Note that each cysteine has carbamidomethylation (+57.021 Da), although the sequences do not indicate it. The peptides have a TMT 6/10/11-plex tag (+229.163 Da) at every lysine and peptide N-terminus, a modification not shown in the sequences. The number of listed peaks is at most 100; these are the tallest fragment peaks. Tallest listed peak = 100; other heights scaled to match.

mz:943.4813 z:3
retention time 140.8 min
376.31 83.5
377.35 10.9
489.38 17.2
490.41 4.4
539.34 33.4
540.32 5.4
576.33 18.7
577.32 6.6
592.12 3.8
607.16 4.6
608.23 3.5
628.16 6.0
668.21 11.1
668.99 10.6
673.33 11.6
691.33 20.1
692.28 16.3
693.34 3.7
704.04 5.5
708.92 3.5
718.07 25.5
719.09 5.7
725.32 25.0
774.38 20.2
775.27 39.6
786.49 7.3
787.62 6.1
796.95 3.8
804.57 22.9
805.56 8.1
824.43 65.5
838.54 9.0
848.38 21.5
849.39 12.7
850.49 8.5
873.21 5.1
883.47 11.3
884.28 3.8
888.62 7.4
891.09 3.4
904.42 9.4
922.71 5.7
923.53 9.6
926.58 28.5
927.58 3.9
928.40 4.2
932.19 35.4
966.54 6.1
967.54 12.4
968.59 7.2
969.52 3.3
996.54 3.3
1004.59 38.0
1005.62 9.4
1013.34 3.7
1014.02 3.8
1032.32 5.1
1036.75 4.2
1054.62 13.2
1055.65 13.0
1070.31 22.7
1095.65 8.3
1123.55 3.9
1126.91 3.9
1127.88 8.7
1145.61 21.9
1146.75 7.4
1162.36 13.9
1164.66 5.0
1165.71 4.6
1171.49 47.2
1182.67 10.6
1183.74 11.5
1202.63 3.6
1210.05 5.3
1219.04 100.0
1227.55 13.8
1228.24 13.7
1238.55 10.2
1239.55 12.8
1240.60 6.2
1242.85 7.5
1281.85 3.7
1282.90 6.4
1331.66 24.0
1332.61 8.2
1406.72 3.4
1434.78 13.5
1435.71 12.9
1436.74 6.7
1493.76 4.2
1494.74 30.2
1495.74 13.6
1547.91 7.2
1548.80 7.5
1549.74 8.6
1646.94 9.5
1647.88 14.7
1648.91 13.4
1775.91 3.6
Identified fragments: 376.31 -> y1+; 718.07 -> b11++; 804.57 -> y5+; 848.38 -> b6+; 774.38 -> b12++; 691.33 -> y4+; 576.33 -> y3+; 489.38 -> y2+; 1227.55 -> b20++; 1054.62 -> y7+; 849.39 -> b6+ isotope; 967.54 -> y6+; 673.33 -> y4-H2O+; 668.21 -> b10++; 377.35 -> y1+ isotope; 1182.67 -> y8+; 1238.55 -> b9+; 805.56 -> y5+ isotope; 786.49 -> y5-H2O+; 968.59 -> y6+ isotope; 577.32 -> y3+ isotope; 1164.66 -> y8-H2O+; 490.41 -> y2+ isotope; 1493.76 -> y11+; 1123.55 -> b8+; 1281.85 -> y9+; 708.92 -> b11-H2O++
Interpretation: GCSNTVCDDPVLVQSYLDSLK
Match probability: 0.99
Lower-ranked matches: nothing close
Theoretical neutral mass: 2827.4138 Da
Precursor mass error: +2.9 ppm
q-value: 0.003
Taxon: Paratrimastix pyriformis
Order not fixed by the main ion series: G1-V6, C7-D8

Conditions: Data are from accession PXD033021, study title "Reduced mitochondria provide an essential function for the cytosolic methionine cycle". The sample was prepared from Paratrimastix pyriformis. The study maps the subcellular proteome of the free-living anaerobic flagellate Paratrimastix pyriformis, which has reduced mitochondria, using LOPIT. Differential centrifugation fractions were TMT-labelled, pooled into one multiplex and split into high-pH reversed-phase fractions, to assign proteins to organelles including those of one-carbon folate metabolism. Sample conditions: material: cells; tmt channels: differential centrifugation subcellular fractions (LOPIT). enzyme=trypsin. Mass spectrometer Orbitrap Fusion, fragmentation CID. MS2 resolution: low (0.5 m/z tolerance).